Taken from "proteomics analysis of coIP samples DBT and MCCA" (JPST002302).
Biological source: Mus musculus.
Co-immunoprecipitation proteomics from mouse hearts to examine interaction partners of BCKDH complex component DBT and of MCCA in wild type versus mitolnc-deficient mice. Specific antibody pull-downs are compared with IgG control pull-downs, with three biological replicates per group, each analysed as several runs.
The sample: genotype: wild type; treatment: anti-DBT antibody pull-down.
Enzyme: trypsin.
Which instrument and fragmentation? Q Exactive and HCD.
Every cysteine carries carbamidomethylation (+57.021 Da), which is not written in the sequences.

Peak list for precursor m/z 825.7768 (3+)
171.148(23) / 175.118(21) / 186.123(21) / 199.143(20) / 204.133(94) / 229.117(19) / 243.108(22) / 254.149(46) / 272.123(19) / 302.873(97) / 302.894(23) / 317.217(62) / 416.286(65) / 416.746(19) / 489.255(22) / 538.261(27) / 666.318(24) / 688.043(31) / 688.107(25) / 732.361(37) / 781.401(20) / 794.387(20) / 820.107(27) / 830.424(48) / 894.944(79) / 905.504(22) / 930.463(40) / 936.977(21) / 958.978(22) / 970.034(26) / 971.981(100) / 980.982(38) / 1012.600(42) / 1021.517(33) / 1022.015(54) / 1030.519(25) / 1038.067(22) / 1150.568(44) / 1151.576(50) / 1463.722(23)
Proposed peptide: ATVEHQENRPSLTPVEATVVLGK
Match confidence: secure, 99%
Modified residues: none | Error: -1.7 ppm | Explained intensity: 67% | From protein: [Pyruvate dehydrogenase (acetyl-transferring)] kinase isozyme 4, mitochondrial (Pdk4, O70571) | Location: 262-284 | Species: Mus musculus | Observed mass: 2474.309 Da
What each peak is: 171.148 -> VV-CO internal | 186.123 -> y2-H2O | 199.143 -> VV internal | 204.133 -> y2 | 229.117 -> VE internal | 254.149 -> b3-H2O | 317.217 -> y3 | 416.286 -> y4 | 538.261 -> b5 | 666.318 -> b6 | 732.361 -> b13++ | 820.107 -> p-NH3+++ | 830.424 -> b15++ | 894.944 -> b16++ | 905.504 -> y17++ | 930.463 -> b17++ | 971.981 -> b18-H2O++ | 980.982 -> b18++ | 1012.600 -> y10 | 1021.517 -> b19-H2O++ | 1022.015 -> b19-NH3++ | 1030.519 -> b19++ | 1038.067 -> y19++ | 1463.722 -> b13